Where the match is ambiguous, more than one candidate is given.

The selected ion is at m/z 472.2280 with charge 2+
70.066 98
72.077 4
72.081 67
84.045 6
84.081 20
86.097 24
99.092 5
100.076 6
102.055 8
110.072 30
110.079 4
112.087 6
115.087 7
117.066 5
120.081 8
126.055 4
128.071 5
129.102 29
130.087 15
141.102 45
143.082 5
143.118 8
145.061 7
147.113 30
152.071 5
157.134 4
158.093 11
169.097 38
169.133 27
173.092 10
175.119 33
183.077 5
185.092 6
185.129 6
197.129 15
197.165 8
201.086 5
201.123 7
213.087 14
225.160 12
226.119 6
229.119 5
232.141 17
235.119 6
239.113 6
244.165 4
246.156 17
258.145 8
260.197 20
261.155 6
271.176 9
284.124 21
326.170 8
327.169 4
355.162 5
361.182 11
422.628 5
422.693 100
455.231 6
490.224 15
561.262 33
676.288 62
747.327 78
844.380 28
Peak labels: 175.119 y1 +R | 232.141 y2 +G | 361.182 y3 +E | 490.224 y4 +E | 561.262 y5 +A | 676.288 y6 +D | 747.327 y7 +A | 844.380 y8 +P | 422.693 y8^2 | 197.129 b2 +VP | 158.093 y1-NH3 | 169.133 a2 | 141.102 int PA-CO | 169.097 int PA | 173.092 int AE-CO | 183.077 int AE-H2O | 201.086 int AE | 284.124 int PAD | 355.162 int PADA | 70.066 imm P | 72.081 imm V | 84.045 imm E-H2O | 102.055 imm E | 112.087 imm R-NH3
Likeliest peptide: VPADAEEGR (0.99)
Mods: none | Elemental formula: C38H62N12O16 | Calculated mass: 942.4407 Da | Source protein: Plasma membrane proteolipid 3 (CELE_T23B3.2, P91491) | Organism: Caenorhabditis elegans | Observed mass: 942.441 Da | Stretches of unproven order: none

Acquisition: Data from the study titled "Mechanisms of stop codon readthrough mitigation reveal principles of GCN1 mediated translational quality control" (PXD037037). Species in the dataset: Caenorhabditis elegans and Homo sapiens. Digestion enzyme: trypsin. Setup: Q Exactive HF, HCD.